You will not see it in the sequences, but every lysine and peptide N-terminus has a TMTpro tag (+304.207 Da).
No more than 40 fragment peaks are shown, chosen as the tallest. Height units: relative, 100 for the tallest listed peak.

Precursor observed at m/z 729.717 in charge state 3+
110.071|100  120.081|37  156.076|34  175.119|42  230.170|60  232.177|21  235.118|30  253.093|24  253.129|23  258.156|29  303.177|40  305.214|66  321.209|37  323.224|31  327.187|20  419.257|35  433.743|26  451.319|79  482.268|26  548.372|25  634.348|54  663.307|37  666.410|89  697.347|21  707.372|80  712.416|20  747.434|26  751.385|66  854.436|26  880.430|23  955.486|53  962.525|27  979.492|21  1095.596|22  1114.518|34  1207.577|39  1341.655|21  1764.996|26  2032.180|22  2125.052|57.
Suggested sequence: MVGDFTHDQSVSQK (confidence 0.99)
Formula: C82[13C]14H153N21[15N]4O30S
Theoretical neutral mass: 2186.1287 Da
Matched intensity: 38%
Bond coverage: 7 of 13
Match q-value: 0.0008
Assignments:
110.071|100 [imm. H]  120.081|37 [imm. F]  156.076|34 [unknown]  175.119|42 [unknown]  230.170|60 [unknown]  232.177|21 [unknown]  235.118|30 [unknown]  253.093|24 [unknown]  253.129|23 [unknown]  258.156|29 [unknown]  303.177|40 [unknown]  305.214|66 [whole tag]  321.209|37 [unknown]  323.224|31 [unknown]  327.187|20 [unknown]  419.257|35 [unknown]  433.743|26 [unknown]  451.319|79 [y1]  482.268|26 [unknown]  548.372|25 [unknown]  634.348|54 [unknown]  663.307|37 [unknown]  666.410|89 [y3]  697.347|21 [unknown]  707.372|80 [b4]  712.416|20 [unknown]  747.434|26 [unknown]  751.385|66 [unknown]  854.436|26 [b5]  880.430|23 [unknown]  955.486|53 [b6]  962.525|27 [unknown]  979.492|21 [unknown]  1095.596|22 [y7]  1114.518|34 [unknown]  1207.577|39 [b8]  1341.655|21 [unknown]  1764.996|26 [unknown]  2032.180|22 [unknown]  2125.052|57 [unknown].

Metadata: Sample species: Mus musculus. Recorded for this sample: strain: C57BL/6J; genotype: wild type; mixed in run: ages 6, 15, 24 and 30 months. For digestion, trypsin was used. Spectrometer: Orbitrap Fusion Lumos.